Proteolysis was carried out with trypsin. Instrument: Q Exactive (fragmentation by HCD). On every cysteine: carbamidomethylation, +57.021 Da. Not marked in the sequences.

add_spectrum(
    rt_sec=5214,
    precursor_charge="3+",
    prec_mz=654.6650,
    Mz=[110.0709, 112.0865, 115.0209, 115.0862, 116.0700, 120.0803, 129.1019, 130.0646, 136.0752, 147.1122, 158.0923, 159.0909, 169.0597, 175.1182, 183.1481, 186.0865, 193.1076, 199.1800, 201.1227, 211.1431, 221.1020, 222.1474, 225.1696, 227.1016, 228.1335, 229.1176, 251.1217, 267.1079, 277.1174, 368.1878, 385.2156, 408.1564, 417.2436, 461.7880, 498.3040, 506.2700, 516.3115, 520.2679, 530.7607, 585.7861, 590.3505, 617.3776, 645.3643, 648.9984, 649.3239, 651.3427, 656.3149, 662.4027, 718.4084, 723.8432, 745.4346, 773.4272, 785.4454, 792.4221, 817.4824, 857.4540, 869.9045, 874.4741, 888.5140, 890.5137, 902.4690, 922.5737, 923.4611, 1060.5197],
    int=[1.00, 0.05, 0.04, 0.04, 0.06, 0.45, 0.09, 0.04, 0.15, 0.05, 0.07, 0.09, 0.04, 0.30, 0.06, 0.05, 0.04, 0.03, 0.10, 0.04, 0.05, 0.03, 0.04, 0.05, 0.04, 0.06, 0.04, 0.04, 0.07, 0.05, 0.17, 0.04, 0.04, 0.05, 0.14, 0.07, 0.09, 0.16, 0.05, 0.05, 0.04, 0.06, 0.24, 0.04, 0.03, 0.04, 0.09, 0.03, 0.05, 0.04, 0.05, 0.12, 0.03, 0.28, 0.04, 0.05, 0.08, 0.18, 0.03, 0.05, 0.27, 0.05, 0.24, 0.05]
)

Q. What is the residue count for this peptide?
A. Its length is 15 residues.

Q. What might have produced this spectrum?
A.
  RLDLFQEHMFEVLER, almost certain, 99%

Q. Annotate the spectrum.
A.
110.0709,H immonium
112.0865,R-NH3 immonium
120.0803,F immonium
158.0923,y1-NH3
175.1182,y1
201.1227,internal LD-CO
229.1176,internal LD
267.1079,internal EH
277.1174,internal FE
368.1878,b3-NH3
385.2156,b3
408.1564,internal MFE
417.2436,y3
498.3040,b4
516.3115,y4
520.2679,b8++
530.7607,y8++
585.7861,b9++
617.3776,a5
645.3643,b5
723.8432,b11++
745.4346,a6
773.4272,b6
792.4221,y6
874.4741,a7
902.4690,b7
923.4611,y7
1060.5197,y8

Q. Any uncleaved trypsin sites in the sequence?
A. 1, located after R1.

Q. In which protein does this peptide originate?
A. Protein polybromo-1 (PBRM1, Q86U86), residues 836 to 850.

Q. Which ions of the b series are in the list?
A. b3, b4, b5, b6, b7, b8, b9 and b11.